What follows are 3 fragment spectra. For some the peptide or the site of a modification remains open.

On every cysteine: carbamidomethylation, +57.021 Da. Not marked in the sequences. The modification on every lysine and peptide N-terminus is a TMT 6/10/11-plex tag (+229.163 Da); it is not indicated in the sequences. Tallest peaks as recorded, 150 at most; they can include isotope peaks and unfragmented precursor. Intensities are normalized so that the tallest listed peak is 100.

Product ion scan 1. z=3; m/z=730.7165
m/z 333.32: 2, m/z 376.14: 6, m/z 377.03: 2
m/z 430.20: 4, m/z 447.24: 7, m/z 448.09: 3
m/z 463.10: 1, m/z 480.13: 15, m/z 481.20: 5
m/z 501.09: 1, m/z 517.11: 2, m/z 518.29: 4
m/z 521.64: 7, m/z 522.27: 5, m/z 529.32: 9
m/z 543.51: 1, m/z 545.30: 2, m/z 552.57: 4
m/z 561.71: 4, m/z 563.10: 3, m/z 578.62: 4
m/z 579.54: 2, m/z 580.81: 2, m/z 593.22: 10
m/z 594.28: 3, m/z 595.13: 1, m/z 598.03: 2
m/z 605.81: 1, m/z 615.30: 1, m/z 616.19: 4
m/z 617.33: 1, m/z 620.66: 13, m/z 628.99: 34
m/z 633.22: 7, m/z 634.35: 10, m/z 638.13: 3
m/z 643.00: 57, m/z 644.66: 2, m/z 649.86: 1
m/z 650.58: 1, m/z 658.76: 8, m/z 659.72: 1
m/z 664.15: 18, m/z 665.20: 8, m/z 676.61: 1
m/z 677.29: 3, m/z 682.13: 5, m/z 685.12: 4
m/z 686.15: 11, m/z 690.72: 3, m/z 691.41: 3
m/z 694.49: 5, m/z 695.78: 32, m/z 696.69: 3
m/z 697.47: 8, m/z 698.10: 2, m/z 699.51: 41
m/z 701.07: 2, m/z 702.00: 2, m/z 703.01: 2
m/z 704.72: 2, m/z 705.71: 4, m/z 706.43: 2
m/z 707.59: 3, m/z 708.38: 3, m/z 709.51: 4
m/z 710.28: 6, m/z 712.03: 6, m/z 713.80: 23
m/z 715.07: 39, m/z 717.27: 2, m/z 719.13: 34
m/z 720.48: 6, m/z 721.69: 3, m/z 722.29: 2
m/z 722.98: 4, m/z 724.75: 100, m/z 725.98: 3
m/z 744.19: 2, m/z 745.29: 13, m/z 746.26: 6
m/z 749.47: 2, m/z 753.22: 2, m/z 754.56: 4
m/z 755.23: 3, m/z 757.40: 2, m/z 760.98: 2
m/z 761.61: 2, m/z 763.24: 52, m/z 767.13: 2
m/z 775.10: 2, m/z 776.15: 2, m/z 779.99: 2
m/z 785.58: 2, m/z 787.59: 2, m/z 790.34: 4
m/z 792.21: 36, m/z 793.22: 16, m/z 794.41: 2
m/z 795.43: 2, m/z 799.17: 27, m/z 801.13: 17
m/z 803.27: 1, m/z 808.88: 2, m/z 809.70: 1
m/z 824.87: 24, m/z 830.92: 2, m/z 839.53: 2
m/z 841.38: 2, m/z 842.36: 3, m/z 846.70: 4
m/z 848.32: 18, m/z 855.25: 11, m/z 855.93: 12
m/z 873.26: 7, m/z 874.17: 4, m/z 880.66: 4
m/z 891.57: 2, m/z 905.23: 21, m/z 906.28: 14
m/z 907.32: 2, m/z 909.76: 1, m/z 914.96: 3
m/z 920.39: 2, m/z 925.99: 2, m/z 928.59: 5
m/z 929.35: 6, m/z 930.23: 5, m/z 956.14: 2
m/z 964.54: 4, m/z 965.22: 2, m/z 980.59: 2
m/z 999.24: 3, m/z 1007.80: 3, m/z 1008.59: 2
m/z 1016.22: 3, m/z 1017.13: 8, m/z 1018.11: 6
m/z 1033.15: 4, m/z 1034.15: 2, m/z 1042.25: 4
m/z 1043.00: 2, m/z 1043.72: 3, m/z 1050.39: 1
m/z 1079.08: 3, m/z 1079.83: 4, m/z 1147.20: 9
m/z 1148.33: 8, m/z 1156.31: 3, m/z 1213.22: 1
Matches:
#1 TVVSEQCNHLQAIFASR picked at isotope +1: 0.99
Interpreted peaks:
480.13: y4
593.22: y5
664.15: y6
792.21: y7
905.23: y8
658.76: y11++
430.20: b2
529.32: b3
616.19: b4
745.29: b5
873.26: b6
1147.20: b8
643.00: b9++
699.51: b10++
763.24: b11++
799.17: b12++
855.93: b13++
713.80: y12-H2O++
481.20: y4 M+1
594.28: y5 M+1
617.33: b4 M+1
665.20: y6 M+1
746.26: b5 M+1
793.22: y7 M+1
874.17: b6 M+1
906.28: y8 M+1
1148.33: b8 M+1

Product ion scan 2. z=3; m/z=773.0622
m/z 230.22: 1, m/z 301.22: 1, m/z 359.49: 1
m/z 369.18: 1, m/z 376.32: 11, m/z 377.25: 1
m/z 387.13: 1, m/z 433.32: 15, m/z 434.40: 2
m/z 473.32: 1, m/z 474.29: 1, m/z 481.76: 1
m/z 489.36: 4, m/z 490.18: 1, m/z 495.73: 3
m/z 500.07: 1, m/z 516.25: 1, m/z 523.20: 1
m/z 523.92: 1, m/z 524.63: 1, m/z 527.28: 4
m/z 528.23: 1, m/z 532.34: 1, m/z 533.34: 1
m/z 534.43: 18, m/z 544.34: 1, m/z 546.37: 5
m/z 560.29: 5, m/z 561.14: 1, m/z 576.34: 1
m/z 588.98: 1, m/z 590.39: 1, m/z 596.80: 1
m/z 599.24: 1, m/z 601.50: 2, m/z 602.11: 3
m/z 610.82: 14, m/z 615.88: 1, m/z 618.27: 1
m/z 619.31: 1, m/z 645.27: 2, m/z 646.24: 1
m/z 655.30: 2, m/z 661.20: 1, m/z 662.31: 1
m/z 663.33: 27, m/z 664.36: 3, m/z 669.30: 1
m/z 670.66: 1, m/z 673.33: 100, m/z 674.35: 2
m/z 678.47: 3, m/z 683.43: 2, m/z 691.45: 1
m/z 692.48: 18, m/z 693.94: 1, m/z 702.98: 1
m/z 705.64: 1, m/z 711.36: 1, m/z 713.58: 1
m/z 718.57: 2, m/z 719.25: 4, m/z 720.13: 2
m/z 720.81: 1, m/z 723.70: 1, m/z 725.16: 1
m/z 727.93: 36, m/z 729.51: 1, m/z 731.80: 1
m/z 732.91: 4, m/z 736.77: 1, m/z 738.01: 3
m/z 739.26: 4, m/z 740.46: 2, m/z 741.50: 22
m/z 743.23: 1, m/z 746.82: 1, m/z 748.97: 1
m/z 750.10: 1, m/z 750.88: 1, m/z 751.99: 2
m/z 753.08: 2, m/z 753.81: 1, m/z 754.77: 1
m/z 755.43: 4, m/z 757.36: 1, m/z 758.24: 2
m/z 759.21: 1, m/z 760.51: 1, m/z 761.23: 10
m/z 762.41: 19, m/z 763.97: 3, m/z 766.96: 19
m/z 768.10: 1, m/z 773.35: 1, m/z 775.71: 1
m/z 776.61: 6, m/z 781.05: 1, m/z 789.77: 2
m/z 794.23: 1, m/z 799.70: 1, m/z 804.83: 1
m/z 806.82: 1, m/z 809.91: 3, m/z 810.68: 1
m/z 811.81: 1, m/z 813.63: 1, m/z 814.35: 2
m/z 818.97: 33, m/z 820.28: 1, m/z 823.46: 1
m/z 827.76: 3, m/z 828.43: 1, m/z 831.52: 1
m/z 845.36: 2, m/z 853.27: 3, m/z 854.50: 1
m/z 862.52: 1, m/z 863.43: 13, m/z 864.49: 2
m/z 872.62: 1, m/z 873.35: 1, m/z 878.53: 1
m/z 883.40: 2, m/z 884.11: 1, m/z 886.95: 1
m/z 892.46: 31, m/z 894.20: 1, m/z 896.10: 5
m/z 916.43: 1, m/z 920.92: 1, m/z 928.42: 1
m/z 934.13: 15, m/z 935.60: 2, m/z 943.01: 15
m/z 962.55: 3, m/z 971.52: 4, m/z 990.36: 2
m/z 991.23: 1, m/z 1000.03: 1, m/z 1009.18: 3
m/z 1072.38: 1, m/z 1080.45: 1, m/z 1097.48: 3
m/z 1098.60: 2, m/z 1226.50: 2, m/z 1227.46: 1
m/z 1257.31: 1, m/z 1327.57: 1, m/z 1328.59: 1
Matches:
#1 APEPN(+0.98)NHTEYASIETGK: 0.80
#2 APEPNN(+0.98)HTEYASIETGK: 0.15
These differ only in where the modification sits.
Interpreted peaks for the leading candidate:
376.32: y1
433.32: y2
534.43: y3
663.33: y4
776.61: y5
863.43: y6
1097.48: y8
1226.50: y9
732.91: y11++
789.77: y12++
896.10: y14++
1009.18: y16++
673.33: y16+++
527.28: b3
739.26: b5
853.27: b6
495.73: b7++
546.37: b8++
610.82: b9++
692.48: b10++
727.93: b11++
892.46: b14++
943.01: b15++
971.52: b16++
655.30: y10-H2O++
683.43: b10-H2O++
762.41: b12-H2O++
818.97: b13-H2O++
934.13: b15-H2O++
377.25: y1 M+1
434.40: y2 M+1
528.23: b3 M+1
740.46: b5 M+1
864.49: y6 M+1
1098.60: y8 M+1
1227.46: y9 M+1

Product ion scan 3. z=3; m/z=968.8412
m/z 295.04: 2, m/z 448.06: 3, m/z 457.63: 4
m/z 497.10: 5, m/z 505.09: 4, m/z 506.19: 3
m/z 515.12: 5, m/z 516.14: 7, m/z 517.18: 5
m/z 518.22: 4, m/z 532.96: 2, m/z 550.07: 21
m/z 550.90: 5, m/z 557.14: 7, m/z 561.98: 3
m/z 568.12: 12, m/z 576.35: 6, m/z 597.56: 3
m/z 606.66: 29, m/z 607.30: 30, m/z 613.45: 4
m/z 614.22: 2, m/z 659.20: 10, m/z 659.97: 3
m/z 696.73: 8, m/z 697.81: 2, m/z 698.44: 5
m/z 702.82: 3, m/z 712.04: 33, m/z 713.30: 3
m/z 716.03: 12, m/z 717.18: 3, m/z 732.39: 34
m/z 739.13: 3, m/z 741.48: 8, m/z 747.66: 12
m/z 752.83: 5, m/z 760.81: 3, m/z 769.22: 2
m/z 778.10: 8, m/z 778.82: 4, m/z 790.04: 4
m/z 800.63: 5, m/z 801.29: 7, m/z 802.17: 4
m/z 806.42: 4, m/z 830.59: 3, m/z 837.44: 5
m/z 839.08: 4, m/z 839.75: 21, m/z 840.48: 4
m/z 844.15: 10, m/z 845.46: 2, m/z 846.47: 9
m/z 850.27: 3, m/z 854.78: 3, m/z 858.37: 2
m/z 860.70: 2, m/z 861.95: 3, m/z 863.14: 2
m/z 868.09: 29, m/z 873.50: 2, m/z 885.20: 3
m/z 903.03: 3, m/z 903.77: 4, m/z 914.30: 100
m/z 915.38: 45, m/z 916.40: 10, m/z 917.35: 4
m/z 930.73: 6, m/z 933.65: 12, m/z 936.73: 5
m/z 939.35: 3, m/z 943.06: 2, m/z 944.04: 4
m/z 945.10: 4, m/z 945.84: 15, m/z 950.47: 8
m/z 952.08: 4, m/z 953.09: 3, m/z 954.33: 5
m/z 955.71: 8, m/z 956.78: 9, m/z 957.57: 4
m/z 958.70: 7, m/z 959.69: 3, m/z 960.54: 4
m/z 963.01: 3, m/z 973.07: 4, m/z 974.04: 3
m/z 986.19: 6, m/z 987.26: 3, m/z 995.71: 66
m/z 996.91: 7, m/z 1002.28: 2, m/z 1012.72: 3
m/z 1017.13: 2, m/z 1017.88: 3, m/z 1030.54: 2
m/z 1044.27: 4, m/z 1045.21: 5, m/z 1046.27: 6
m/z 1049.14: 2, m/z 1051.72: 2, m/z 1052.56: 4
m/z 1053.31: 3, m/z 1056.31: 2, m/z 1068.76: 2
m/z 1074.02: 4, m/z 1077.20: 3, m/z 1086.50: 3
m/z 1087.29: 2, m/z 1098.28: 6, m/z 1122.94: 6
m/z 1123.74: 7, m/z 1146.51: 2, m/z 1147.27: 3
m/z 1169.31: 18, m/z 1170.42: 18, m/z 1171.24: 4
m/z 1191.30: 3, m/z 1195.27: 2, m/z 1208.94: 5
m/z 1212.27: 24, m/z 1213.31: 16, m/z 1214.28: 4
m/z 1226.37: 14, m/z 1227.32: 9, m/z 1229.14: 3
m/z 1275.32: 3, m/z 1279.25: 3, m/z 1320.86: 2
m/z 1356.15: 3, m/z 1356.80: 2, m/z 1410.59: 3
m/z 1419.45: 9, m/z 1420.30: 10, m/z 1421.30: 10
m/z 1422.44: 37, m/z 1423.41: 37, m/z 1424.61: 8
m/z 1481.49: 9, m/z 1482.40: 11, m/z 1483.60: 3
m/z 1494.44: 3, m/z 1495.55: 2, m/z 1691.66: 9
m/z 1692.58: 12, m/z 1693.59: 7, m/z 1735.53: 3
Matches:
#1 QSAGDLLPSAGPSAPLPAAEQGPGGTTAR picked at isotope +1: 0.99
Interpreted peaks:
448.06: y4
505.09: y5
561.98: y6
659.20: y7
716.03: y8
844.15: y9
1044.27: y11
1212.27: y13
606.66: y13++
1422.44: y15
712.04: y15++
747.66: y16++
839.75: y18++
868.09: y19++
995.71: y22++
516.14: b3
801.29: b6
914.30: b7
1169.31: b10
1226.37: b11
1410.59: b13
1481.49: b14
1691.66: b16
846.47: b16++
732.39: b14-H2O++
956.78: b19-H2O++
717.18: y8 M+1
802.17: b6 M+1
915.38: b7 M+1
1213.31: y13 M+1
1227.32: b11 M+1
1423.41: y15 M+1

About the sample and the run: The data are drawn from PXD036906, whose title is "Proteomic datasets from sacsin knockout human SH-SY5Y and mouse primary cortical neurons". The sample derives from Mus musculus. The enzyme used for digestion was trypsin. MS/MS fragmentation: CID. Fragment m/z values are accurate only to about 0.5.